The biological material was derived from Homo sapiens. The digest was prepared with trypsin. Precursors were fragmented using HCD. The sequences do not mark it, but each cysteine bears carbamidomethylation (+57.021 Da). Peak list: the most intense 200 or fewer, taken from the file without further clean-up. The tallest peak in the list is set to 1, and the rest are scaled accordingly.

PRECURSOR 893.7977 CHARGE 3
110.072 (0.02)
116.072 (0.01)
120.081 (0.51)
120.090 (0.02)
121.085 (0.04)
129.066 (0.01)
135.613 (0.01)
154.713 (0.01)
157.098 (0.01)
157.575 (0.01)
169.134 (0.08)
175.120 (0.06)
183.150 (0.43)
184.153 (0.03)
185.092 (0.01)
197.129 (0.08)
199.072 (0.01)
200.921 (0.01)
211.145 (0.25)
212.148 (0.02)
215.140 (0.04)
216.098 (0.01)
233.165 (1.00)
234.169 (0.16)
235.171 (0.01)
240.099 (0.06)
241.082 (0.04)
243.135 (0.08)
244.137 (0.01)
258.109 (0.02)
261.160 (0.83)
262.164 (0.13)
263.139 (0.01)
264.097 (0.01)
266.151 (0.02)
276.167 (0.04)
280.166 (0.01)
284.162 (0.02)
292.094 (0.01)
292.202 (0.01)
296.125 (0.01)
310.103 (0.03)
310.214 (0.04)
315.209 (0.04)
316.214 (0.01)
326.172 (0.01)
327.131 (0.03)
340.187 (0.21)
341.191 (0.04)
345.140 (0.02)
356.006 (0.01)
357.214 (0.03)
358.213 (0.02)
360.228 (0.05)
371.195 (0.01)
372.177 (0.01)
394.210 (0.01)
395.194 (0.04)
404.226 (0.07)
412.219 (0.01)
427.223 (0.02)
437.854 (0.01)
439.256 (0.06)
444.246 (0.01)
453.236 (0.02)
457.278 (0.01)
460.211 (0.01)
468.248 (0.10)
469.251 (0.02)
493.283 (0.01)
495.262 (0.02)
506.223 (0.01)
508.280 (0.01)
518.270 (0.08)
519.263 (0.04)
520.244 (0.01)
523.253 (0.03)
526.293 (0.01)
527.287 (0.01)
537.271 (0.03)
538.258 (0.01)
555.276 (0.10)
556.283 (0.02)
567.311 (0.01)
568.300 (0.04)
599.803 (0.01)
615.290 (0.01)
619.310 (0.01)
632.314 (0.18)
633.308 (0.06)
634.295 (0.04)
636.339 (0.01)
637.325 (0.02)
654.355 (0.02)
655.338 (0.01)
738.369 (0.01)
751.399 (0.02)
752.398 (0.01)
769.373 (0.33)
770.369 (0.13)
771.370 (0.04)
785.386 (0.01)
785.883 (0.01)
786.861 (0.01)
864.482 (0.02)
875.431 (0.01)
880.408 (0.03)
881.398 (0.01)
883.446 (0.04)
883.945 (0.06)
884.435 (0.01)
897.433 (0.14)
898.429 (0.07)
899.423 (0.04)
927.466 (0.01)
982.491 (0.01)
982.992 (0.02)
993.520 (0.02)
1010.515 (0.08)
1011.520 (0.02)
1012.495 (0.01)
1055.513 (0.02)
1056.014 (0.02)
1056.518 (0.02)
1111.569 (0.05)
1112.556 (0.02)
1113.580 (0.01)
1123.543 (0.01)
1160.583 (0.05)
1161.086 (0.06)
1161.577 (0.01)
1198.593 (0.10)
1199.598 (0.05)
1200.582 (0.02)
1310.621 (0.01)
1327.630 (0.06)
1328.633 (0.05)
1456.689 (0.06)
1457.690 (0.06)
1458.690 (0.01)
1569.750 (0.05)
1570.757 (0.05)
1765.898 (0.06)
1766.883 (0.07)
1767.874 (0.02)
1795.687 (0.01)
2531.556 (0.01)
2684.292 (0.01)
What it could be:
#1 FLVPLEQSPVLEQ[Deamidated]STLQHNNQTR, almost certain, 99%
Error: +1.8 ppm
Organism: Homo sapiens
Precursor neutral mass: 2678.371 Da
Stretches of unproven order: F1-L2, E6-S8, P9-V10
Peak labels:
175.12 y1+
276.17 y2+
404.23 y3+
518.27 y4+
632.31 y5+
769.37 y6+
897.43 y7+
1010.52 y8+
1111.57 y9+
1198.59 y10+
599.80 y10++
1327.63 y11+
1456.69 y12+
1569.75 y13+
785.39 y13++
1765.90 y15+
883.45 y15++
1055.51 y18++
1160.58 y20++
261.16 b2+
360.23 b3+
457.28 b4+
615.29 y5-NH3+
880.41 y7-NH3+
1310.62 y11-NH3+
982.49 y17-NH3++
233.17 a2+
157.10 internal SP-CO
169.13 internal VP-CO
183.15 internal PL-CO
185.09 internal SP
197.13 internal VP
211.15 internal PL
215.14 internal TL
216.10 internal QS
240.10 internal EQ-H2O
243.14 internal LE
258.11 internal EQ
266.15 internal SPV-H2O
284.16 internal SPV
310.21 internal LVP
327.13 internal EQS-H2O
340.19 internal PLE
345.14 internal EQS
371.20 internal LEQ
372.18 internal LEQ[Deamidated]
412.22 internal QSPV
439.26 internal VPLE
468.25 internal PLEQ
555.28 internal PLEQS
568.30 internal PVLEQ[Deamidated]
110.07 H immonium
120.08 F immonium
121.09 F immonium iso1
184.15 internal PL-CO iso1
212.15 internal PL iso1
234.17 a2+ iso1
235.17 a2+ iso2
244.14 internal LE iso1
262.16 b2+ iso1
341.19 internal PLE iso1
469.25 internal PLEQ iso1
556.28 internal PLEQS iso1
770.37 y6+ iso1
771.37 y6+ iso2
785.88 y13++ iso1
883.95 y15++ iso1
898.43 y7+ iso1
982.99 y17-NH3++ iso1
1011.52 y8+ iso1
1056.01 y18++ iso1
1056.52 y18++ iso2
1161.09 y20++ iso1
1199.60 y10+ iso1
1328.63 y11+ iso1
1457.69 y12+ iso1
1458.69 y12+ iso2
1570.76 y13+ iso1